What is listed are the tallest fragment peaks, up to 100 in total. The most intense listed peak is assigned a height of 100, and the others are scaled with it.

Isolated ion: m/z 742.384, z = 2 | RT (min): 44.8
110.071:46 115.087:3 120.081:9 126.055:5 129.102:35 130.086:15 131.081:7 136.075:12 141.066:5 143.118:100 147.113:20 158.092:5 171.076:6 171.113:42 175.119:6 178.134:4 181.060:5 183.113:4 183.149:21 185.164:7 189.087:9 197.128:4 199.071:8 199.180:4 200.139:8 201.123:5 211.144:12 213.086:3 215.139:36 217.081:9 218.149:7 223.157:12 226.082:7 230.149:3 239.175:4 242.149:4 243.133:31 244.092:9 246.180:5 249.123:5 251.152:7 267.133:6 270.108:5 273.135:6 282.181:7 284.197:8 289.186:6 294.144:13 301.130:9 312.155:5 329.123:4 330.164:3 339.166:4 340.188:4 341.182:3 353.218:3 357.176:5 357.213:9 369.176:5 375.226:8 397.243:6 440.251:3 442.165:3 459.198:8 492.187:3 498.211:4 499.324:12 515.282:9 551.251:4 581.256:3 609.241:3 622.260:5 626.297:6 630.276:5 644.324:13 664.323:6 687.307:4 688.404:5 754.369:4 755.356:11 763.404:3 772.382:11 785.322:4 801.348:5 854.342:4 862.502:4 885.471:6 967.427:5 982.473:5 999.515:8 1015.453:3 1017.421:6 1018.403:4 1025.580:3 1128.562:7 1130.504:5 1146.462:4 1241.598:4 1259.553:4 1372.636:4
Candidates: {"[+57.0215]-TYHYYSLPLAAK": "40%", "TYH[+57.0215]YYSLPLAAK": "30%"}
Fragment ions for the first candidate: imm H = 110.07; y1-H2O = 129.10; y1 = 147.11; y1-NH3 = 130.09; a2 = 294.14; y5 = 499.32; imm Y = 136.08; b3 = 459.20; y2-H2O = 200.14; a1 = 131.08; internal-PLA = 282.18; y2 = 218.15; y3 = 289.19; b7-H2O = 967.43; y2-NH3 = 201.12; b4 = 622.26; y8 = 862.50; b5 = 785.32; b6-H2O = 854.34; internal-PLAA = 353.22

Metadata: The material is from Escherichia coli. The protein sample was treated with trypsin for digestion. Instrument and fragmentation method: Q Exactive, HCD.